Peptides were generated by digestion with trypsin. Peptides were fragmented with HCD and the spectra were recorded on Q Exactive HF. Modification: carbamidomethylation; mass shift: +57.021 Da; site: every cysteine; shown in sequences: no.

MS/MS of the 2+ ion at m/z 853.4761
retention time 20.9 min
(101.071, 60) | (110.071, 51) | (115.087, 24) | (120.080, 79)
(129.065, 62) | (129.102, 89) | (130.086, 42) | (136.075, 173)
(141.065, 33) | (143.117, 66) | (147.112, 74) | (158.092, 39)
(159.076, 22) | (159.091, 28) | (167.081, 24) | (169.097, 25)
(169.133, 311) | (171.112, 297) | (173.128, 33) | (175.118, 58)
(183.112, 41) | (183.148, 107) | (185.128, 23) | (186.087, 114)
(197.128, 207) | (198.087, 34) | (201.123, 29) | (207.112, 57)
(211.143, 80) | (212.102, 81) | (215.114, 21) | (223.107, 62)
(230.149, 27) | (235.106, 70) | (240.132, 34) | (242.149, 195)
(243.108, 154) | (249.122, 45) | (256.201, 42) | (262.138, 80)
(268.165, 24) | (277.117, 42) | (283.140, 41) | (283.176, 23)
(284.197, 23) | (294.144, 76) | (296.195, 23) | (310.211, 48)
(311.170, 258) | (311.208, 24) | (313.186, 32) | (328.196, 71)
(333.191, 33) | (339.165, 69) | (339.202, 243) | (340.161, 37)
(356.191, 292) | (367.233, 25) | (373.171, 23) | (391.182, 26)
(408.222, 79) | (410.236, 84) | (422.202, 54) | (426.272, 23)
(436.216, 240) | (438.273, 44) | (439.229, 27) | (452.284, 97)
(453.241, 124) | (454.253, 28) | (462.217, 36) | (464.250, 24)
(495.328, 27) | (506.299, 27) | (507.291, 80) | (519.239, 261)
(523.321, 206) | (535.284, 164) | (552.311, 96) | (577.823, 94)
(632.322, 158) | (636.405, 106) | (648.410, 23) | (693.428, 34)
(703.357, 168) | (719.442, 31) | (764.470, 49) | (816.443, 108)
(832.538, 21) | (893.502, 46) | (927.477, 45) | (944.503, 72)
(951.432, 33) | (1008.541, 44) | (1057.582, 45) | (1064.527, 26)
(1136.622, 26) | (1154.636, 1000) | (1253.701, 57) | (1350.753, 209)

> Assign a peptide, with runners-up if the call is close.
LGANPVPLQLAIGAEDK (almost certain, 99%)

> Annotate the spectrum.
y11 at 1154.64; int(PV-28) at 169.13; b2 at 171.11; b4 at 356.19; y5 at 519.24; int(NPV) at 311.17; int(PLQ) at 339.20; b5-17 at 436.22; y13 at 1350.75; int(PV) at 197.13; int(PLQLA) at 523.32; b3 at 242.15; y7 at 703.36; b6-17 at 535.28; y6 at 632.32; int(GAN) at 243.11; b5 at 453.24; int(AN) at 186.09; y8 at 816.44; int(PL-28) at 183.15; int(PLQLAI) at 636.41; int(PLQL) at 452.28; b6 at 552.31; y11^2 at 577.82; y1-18 at 129.10; int(NP) at 212.10; int(PL) at 211.14; y2 at 262.14; int(NPVP) at 408.22; y1 at 147.11; y9 at 944.50; a4 at 328.20; b4-17 at 339.17; a2 at 143.12; int(GA) at 129.07; imm(Q) at 101.07; y12 at 1253.70; int(VPL) at 310.21; y9-17 at 927.48; y10 at 1057.58; y1-17 at 130.09; int(ANP) at 283.14; int(AN-28) at 158.09; int(GANP) at 340.16; y4 at 462.22; int(QLA) at 313.19; y11-18 at 1136.62; y3 at 391.18; int(LQLA) at 426.27; y3-18 at 373.17; int(LA) at 185.13

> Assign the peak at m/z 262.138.
m/z 262.138 corresponds to y2, i.e. the last 2 residues (DK), charge 1+.